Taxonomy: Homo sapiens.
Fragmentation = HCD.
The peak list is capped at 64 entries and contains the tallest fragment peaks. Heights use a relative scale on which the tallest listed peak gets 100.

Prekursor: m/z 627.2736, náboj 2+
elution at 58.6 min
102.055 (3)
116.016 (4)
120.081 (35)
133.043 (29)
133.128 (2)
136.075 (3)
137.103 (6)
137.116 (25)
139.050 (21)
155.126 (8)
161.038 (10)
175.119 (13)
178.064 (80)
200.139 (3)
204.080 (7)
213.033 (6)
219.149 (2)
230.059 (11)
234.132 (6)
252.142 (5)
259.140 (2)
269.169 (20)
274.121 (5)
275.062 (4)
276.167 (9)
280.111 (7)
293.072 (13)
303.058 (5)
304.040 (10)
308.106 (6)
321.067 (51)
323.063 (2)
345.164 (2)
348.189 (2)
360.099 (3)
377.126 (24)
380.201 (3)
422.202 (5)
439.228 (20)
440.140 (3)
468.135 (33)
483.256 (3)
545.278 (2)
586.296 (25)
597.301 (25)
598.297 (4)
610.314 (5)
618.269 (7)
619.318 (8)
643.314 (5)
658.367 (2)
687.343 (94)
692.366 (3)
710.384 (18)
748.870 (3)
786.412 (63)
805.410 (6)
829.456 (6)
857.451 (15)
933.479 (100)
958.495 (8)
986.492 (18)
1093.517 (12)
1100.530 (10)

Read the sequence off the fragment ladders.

The precursor ion (m/z 627.2736, charge 2+) has a neutral mass of 1252.533 Da.

y-ion series, C-terminus onward, starting at 19.018 (water plus a proton):
y1 175.119: +156.101 = R
y2 276.167: +101.048 = T
y3 439.228: +163.061 = Y
y4 586.296: +147.068 = F
y5 687.343: +101.047 = T
y6 786.412: +99.069 = V
y7 933.479: +147.067 = F
y8 1093.517: +160.038 = C(+57.02)
Remaining mass between the last y ion and MH+: 160.02 = C(+57.02)

b ions: N-terminus first, starting mass one proton (1.007):
b2 321.067: +320.060 = tentatively C(+57.02) + C(+57.02)
b3 468.135: +147.068 = F

The assignment is C(+57.02)C(+57.02)FVTFYTR, and calculation gives its mass as 1252.537 Da.

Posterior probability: 0.99
Explained peaks: imm(F) at 120.08, a1+ at 133.04, imm(Y) at 136.08, y1+ at 175.12, y2-NH3+ at 259.14, y2+ at 276.17, int(C(+57.02)F-CO) at 280.11, a2+ at 293.07, b2-H2O+ at 303.06, int(C(+57.02)F) at 308.11, b2+ at 321.07, int(FVT) at 348.19, y3-NH3+ at 422.20, y3+ at 439.23, a3+ at 440.14, b3+ at 468.14, y4+ at 586.30, precursor-H2O++ at 618.27, y5+ at 687.34, y6+ at 786.41, y7+ at 933.48, y8+ at 1093.52